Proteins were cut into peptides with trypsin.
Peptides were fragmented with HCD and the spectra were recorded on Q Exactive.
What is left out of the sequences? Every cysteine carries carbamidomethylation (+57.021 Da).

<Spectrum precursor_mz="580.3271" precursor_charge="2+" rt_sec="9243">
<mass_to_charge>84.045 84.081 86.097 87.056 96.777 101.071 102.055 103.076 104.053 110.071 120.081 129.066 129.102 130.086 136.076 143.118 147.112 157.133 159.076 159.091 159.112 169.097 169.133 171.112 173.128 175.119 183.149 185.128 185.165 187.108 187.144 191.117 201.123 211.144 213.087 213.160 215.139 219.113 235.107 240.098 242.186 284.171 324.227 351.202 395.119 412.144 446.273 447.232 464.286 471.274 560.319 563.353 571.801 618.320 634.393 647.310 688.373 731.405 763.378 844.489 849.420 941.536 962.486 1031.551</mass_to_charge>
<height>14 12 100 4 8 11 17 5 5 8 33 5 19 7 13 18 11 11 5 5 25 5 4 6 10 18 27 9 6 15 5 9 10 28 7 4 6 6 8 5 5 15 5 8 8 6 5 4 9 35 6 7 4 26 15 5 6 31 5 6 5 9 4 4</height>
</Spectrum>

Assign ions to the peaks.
{"immonium L/I": 86.097, "immonium F": 120.081, "y1": 175.119, "a2": 191.117, "b2": 219.113, "int. PLI": 324.227, "y4": 446.273, "y9²⁺": 471.274, "y6": 618.320, "y7": 731.405, "y8": 844.489, "y9": 941.536}

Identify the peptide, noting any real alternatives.
FAPLIGDSLAR 99%

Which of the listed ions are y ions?
y1, y4, y6, y7, y8 and y9.

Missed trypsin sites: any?
Count: 0.

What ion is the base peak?
Identity of m/z 86.097: immonium L/I - the immonium ion of leucine or isoleucine.